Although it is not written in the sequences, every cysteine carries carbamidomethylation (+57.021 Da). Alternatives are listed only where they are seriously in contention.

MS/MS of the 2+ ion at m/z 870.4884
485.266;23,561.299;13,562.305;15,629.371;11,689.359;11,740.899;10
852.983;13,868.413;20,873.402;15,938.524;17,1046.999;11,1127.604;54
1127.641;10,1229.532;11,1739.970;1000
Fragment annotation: y4 at 561.299; y5 +Q at 689.359; y9 at 1127.604; b5 at 485.266; b9 at 938.524; b13²⁺ at 740.899; prec at 1739.970
Proposed peptides:
- VLNSAKPLDLQWDLK (prob. 90%)
Mods: none; Formula: C80H130N20O23; Mass error: +0.3 ppm; Bonds covered: 6 of 14; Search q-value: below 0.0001; Protein: Membrane protein insertase YidC (yidC, A5FHA5); Residues: 214-228; Organism: Flavobacterium johnsoniae; Stretches of unproven order: V1-A5, P7-D9, W12-D13, L14-K15

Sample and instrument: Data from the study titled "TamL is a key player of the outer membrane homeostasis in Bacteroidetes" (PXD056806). The specimen is from Flavobacterium johnsoniae. Experimental condition: medium: CYE medium. The proteins had been digested by trypsin. The spectra were recorded on timsTOF Pro.